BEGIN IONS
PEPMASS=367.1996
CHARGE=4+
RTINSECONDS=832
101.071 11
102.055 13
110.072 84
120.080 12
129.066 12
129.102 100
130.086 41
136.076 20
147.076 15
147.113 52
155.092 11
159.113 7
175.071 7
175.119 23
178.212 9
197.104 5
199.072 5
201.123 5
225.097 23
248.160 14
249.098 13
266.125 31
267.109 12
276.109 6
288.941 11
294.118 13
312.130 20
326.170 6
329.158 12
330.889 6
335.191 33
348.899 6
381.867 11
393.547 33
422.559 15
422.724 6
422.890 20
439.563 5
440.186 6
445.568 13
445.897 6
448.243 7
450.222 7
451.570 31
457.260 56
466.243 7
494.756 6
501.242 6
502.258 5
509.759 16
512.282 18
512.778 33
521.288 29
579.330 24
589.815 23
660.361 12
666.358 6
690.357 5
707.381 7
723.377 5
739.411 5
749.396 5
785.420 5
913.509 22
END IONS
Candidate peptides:
  LSSHQPRPLDSTK (very high, 99%)
Modifications: none; Molecular formula: C62H104N20O21; Peptide ends: one end was not made by the enzyme
Peak assignments: 129.102 is y1-H2O, 110.072 is H immonium, 457.260 is y8++, 147.113 is y1, 130.086 is y1-NH3, 335.191 is y3, 512.778 is y9-NH3++, 393.547 is y10+++, 451.570 is y12+++, 266.125 is int HQ, 521.288 is y9++, 579.330 is int PRPLD, 225.097 is int SH, 589.815 is y10++, 913.509 is y8, 422.890 is y11+++ 13C, 312.130 is int SSH, 512.282 is y9-H2O++, 147.076 is int SS-CO, 422.559 is y11+++, 248.160 is y2, 294.118 is int SSH-H2O, 660.361 is y6, 101.071 is Q immonium, 450.222 is y4, 175.071 is int SS, 326.170 is int PLD, 440.186 is int SSHQ, 666.358 is int PRPLDS, 197.104 is int SH-CO, 201.123 is b2

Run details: Sample details: run type: standard; material: synthetic tryptic peptide pool. Setup: Orbitrap Fusion ETD, HCD. The peptides are synthetic standards.